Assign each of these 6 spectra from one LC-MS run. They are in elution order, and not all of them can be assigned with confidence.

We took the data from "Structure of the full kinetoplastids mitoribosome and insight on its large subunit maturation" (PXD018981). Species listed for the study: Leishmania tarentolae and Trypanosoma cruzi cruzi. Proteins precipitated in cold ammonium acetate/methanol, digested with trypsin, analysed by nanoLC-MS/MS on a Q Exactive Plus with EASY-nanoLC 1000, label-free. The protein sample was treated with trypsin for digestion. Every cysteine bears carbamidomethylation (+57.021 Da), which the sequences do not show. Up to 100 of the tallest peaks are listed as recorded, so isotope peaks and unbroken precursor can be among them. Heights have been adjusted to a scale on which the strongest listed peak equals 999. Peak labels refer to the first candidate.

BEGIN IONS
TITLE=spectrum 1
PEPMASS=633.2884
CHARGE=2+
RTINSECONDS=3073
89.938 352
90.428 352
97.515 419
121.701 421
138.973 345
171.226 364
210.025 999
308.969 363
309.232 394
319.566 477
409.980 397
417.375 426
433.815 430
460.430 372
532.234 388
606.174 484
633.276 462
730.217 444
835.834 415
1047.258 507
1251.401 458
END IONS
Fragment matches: none made
Candidate: not identified

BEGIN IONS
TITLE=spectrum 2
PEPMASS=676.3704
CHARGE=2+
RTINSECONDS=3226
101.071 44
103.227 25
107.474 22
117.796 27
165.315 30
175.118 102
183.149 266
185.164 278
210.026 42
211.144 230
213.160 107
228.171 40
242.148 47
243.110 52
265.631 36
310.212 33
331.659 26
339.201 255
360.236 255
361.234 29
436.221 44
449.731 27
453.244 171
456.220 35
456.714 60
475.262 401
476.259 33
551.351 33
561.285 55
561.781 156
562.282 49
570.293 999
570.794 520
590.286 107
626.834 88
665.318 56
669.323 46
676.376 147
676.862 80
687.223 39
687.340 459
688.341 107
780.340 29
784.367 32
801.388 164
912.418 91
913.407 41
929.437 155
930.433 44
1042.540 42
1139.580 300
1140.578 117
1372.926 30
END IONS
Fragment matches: none made
Candidate: no reliable match

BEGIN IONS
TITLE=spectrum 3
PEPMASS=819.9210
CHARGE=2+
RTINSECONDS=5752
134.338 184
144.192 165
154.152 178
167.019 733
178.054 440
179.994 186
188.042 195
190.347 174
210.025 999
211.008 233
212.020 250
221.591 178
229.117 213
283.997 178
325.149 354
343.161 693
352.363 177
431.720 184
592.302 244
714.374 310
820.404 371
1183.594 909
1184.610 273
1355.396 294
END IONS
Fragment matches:
| m/z | ion |
|---|---|
| 229.117 | b2 |
| 325.149 | b3-18 |
| 343.161 | b3 |
| 592.302 | y11^2 |
| 714.374 | y6 |
| 1183.594 | y11 |
Candidate: EVNIPGDSLPDVQQK
Posterior probability: 90%
Competing matches: none found
Mods: none
Formula: C70H115N19O26

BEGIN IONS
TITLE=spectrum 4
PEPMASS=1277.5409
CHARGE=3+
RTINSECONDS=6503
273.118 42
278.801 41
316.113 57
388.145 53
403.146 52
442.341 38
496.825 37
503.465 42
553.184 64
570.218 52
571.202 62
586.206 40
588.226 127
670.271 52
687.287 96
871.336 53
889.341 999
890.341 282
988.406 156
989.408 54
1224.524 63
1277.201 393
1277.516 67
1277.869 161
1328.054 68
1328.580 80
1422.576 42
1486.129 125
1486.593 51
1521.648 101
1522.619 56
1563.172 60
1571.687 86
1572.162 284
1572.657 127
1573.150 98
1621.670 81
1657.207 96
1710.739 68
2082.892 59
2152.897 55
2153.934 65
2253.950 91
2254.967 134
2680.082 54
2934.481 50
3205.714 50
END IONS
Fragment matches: none made
Candidate: unknown

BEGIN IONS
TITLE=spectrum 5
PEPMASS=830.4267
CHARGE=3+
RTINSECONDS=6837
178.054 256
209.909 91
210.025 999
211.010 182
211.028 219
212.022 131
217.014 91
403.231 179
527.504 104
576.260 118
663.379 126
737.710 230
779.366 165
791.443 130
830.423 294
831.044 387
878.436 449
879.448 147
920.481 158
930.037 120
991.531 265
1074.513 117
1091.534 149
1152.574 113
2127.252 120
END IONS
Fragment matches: none made
Candidate: no peptide assigned

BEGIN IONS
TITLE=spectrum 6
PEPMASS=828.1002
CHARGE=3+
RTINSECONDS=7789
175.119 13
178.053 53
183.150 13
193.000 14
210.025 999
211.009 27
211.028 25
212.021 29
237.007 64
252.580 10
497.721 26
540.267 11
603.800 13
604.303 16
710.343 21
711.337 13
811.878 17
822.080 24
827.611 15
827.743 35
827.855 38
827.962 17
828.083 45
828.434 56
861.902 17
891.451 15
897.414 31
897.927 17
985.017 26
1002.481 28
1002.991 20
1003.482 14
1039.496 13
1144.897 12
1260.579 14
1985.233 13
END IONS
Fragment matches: none made
Candidate: no confident match